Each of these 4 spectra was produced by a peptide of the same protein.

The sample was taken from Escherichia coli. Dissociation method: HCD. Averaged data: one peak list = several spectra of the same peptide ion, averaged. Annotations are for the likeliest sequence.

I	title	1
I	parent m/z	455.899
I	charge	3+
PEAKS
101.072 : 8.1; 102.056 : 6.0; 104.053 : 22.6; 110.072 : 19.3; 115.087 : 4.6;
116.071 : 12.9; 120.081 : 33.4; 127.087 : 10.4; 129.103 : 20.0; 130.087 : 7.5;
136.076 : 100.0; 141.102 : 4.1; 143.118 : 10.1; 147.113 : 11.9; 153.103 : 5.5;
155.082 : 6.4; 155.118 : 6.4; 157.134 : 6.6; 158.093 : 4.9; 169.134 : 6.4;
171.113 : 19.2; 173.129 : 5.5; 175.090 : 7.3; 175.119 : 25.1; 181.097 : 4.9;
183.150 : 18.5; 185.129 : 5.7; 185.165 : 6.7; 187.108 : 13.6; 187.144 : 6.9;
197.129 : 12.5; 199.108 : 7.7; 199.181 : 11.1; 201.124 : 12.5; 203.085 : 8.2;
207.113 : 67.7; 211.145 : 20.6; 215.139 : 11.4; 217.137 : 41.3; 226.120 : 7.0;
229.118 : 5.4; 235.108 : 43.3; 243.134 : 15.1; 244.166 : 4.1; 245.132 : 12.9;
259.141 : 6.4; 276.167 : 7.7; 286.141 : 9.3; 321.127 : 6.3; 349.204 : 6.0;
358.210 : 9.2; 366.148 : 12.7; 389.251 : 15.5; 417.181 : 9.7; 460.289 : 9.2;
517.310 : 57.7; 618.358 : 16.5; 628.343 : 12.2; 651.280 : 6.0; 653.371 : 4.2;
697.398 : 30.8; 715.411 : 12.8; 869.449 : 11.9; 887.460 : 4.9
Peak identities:
175.12	y1 +R
276.17	y2 +T
389.25	y3 +L
460.29	y4 +A
517.31	y5 +G
618.36	y6 +T
715.41	y7 +P
358.21	y7++
887.46	y9 +GD
235.11	b2 +YA
366.15	b3 +M
651.28	b6 +IGD
158.09	y1-NH3
259.14	y2-NH3
697.40	y7-H2O
349.20	y7-H2O++
869.45	y9-H2O
207.11	a2
143.12	int IG-CO
157.13	int AL-CO
171.11	int IG
175.09	int AM-CO
181.10	int PT-H2O
185.13	int AL
187.14	int LT-CO
197.13	int LT-H2O
199.11	int PT
203.09	int AM
215.14	int LT
217.14	int MI-CO
245.13	int MI
286.14	int IGD
417.18	int MIGD
104.05	imm. M
136.08	imm. Y
ID: YAMIGDPTGALTR (prob. 99%)

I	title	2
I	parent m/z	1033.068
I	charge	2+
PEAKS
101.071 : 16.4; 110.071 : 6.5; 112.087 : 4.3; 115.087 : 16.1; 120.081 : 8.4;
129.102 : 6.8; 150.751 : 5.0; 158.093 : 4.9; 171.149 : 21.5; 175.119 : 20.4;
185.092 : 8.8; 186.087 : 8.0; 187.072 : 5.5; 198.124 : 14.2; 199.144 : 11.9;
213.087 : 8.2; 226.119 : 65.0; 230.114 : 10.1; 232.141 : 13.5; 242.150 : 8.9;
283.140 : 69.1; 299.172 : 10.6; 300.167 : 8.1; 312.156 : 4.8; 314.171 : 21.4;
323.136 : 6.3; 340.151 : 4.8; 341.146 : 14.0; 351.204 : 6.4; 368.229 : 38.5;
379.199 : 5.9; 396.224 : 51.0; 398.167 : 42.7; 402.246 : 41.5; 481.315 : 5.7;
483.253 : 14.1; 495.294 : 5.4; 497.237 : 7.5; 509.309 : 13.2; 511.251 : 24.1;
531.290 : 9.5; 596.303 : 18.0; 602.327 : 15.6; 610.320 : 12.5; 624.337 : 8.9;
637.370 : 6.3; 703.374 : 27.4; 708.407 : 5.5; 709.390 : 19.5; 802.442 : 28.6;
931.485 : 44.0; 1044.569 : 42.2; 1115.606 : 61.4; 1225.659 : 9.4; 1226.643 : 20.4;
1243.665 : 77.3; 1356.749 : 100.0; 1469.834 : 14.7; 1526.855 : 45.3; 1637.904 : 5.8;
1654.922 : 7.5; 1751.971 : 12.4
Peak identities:
175.12	y1 +R
232.14	y2 +G
402.25	y4 +GI
531.29	y5 +E
602.33	y6 +A
703.37	y7 +T
802.44	y8 +V
931.49	y9 +E
1044.57	y10 +I
1115.61	y11 +A
1243.67	y12 +Q
1356.75	y13 +I
1469.83	y14 +I
1526.86	y15 +G
1654.92	y16 +Q
1751.97	y17 +P
199.14	b2 +VV
314.17	b3 +D
596.30	b6 +PQG
709.39	b7 +I
158.09	y1-NH3
1225.66	y12-H2O
1226.64	y12-NH3
171.15	a2
185.09	int DP-CO
186.09	int QG
187.07	int EG
198.12	int PQ-CO
213.09	int DP
226.12	int PQ
242.15	int IQ
283.14	int PQG
299.17	int QGI
312.16	int VDP
341.15	int DPQ
396.22	int PQGI
398.17	int DPQG
509.31	int PQGII
637.37	int PQGIIQ
101.07	imm. Q
112.09	imm. R-NH3
ID: VVDPQGIIQAIEVTAEGIGR (prob. 99%)

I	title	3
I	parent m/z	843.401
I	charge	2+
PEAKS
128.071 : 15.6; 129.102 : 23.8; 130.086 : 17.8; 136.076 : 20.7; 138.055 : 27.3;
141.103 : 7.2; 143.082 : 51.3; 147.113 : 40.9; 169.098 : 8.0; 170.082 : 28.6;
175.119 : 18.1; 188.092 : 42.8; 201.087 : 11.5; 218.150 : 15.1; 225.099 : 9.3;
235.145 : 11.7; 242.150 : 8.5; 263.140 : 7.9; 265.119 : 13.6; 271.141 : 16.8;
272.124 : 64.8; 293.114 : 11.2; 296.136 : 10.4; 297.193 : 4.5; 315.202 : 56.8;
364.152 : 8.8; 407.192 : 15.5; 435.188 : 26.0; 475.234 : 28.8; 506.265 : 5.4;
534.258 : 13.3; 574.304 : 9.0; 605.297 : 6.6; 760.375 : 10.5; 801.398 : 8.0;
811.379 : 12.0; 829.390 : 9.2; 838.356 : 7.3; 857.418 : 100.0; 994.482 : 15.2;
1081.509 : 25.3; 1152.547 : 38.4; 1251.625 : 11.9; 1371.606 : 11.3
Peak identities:
147.11	y1 +K
218.15	y2 +A
315.20	y3 +P
475.23	y4 +C(cam)
574.30	y5 +V
760.38	y7 +GE
857.42	y8 +P
994.48	y9 +H
1081.51	y10 +S
1152.55	y11 +A
1251.63	y12 +V
143.08	b2 +AA
272.12	b3 +Q(deam)
435.19	b4 +Y
534.26	b5 +V
605.30	b6 +A
829.39	b8 +SH
1371.61	b13
129.10	y1-H2O
130.09	y1-NH3
297.19	y3-H2O
811.38	b8-H2O
407.19	a4
506.27	a5
801.40	a8
141.10	int PA-CO
169.10	int PA
201.09	int AQ(deam)
225.10	int SH
235.15	int YV-CO
263.14	int YV
265.12	int Q(deam)Y-CO
293.11	int Q(deam)Y
296.14	int ASH
364.15	int AQ(deam)Y
136.08	imm. Y
ID: AAQ(deam)YVASHPGEVC(cam)PAK (prob. 99%)

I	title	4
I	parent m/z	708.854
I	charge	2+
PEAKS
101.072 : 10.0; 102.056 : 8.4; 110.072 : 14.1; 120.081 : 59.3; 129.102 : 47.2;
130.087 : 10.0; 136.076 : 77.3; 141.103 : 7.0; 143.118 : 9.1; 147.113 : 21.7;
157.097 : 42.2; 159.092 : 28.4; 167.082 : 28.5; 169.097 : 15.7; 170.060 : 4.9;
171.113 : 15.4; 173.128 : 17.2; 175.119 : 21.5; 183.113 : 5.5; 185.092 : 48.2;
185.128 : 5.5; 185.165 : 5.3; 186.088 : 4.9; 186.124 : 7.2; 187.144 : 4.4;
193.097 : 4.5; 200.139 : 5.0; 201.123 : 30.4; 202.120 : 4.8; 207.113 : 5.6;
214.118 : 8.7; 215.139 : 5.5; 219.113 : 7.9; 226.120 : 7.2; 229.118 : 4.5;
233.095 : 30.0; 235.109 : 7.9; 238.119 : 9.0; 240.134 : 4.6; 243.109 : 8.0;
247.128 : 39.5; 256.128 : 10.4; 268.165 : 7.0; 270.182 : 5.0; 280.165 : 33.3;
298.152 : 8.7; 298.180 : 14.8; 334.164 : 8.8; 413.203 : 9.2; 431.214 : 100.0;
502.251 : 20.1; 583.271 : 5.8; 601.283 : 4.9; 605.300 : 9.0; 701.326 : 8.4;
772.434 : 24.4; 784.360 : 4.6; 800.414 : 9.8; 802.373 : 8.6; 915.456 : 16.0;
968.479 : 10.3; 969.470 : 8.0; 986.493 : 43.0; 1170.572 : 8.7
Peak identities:
247.13	y2 +LD
334.16	y3 +S
431.21	y4 +P
502.25	y5 +A
701.33	b6
802.37	b7 +T
915.46	b8 +L
986.49	b9 +A
1170.57	b11 +PS
229.12	y2-H2O
413.20	y4-H2O
298.15	b2-NH3
784.36	b7-H2O
968.48	b9-H2O
969.47	b9-NH3
238.12	int APS-H2O
256.13	int APS
280.17	int PSL-H2O
298.18	int PSL
102.06	imm. E
159.09	imm. W
ID: WKEGEATLAPSLD (prob. 99%)

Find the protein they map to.
Alkyl hydroperoxide reductase C (ahpC, P0AE08).

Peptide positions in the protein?
YAMIGDPTGALTR (94-106), VVDPQGIIQAIEVTAEGIGR (124-143), AAQYVASHPGEVCPAK (154-169), WKEGEATLAPSLD (170-182).

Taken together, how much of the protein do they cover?
33% of the sequence (62 out of 187 residues).